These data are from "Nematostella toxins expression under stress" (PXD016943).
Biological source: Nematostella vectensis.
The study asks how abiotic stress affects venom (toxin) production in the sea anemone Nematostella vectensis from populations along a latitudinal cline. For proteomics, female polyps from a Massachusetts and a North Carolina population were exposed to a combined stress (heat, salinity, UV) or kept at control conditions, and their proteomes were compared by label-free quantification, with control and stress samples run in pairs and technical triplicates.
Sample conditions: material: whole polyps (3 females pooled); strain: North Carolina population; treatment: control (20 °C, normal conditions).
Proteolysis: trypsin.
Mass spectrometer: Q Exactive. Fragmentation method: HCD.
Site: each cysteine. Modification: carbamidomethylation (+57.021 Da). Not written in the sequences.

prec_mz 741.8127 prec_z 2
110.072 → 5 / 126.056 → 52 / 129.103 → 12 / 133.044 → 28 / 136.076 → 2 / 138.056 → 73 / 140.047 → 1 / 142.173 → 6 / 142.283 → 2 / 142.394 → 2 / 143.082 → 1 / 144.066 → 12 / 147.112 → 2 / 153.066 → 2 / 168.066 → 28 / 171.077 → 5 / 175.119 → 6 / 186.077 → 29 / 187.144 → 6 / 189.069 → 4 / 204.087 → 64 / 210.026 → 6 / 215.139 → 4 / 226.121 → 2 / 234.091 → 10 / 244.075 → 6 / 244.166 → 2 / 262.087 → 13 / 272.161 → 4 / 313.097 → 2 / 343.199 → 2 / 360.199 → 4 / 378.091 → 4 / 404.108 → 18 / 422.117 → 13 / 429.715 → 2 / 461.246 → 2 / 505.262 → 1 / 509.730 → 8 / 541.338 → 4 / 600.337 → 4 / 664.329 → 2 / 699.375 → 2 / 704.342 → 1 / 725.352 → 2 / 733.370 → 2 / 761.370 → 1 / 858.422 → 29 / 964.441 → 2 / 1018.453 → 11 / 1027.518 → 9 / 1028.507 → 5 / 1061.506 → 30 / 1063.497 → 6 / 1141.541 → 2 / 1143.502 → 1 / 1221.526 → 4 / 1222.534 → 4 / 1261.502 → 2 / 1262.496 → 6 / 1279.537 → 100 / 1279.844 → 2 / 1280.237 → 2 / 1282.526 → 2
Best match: CTCPGGWTGQR with O-linked sugar of composition HexNAc1 (+203.079 Da) (unlocalised)
Est. probability: 90%
Neutral mass: 1481.611 Da
Peak annotations: 175.119 is y1 | 360.199 is y3 | 461.246 is y4 | 704.342 is y6 | 761.370 is y7 | 858.422 is y8 | 429.715 is y8++ | 1018.453 is y9 | 509.730 is y9++ | 262.087 is b2 | 422.117 is b3 | 244.075 is b2-H2O | 404.108 is b3-H2O | 133.044 is a1 | 234.091 is a2 | 138.056 is ox HexNAc fragment | 144.066 is ox HexNAc fragment | 168.066 is ox HexNAc-2H2O | 186.077 is ox HexNAc-H2O | 204.087 is ox HexNAc | 1279.537 is Y0